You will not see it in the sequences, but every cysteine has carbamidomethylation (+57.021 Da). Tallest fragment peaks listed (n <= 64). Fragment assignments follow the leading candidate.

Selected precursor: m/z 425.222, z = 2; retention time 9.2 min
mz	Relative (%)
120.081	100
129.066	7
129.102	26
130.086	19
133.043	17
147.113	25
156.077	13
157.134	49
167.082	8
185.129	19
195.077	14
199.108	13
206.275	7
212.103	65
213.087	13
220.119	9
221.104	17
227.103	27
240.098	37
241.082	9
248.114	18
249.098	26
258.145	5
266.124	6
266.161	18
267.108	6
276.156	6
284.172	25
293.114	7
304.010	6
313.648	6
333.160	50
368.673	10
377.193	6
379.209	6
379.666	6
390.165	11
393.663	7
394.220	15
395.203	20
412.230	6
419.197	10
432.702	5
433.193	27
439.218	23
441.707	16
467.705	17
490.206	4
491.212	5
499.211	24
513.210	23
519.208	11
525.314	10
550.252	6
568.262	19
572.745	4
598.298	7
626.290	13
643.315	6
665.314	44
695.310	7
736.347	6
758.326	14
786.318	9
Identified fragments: 147.113 = y1+, 276.156 = y2+, 439.218 = y3+, 568.262 = y4+, 665.314 = y5+, 333.160 = y5++, 736.347 = y6+, 185.129 = b2+, 129.102 = y1-H2O+, 130.086 = y1-NH3+, 258.145 = y2-H2O+, 550.252 = y4-H2O+, 157.134 = a2+, 390.165 = internal PEY, 519.208 = internal PEYE
Best hit: LAPEYEK 99%
Matched intensity: 30%; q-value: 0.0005; Protein match: Protein disulfide-isomerase A4 (PDIA4, P13667); Position in protein: 212-218; Species: Homo sapiens; Observed mass: 848.429 Da

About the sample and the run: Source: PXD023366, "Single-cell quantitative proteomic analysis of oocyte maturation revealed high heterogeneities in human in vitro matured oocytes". The sample was sourced from Homo sapiens. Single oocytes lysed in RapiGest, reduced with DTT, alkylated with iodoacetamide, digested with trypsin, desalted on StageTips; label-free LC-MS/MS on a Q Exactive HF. Sample details: material: oocyte (single cell); time: germinal vesicle stage; treatment: none (immature). The protease used was trypsin. The instrument was Q Exactive HF, and the fragmentation method was HCD.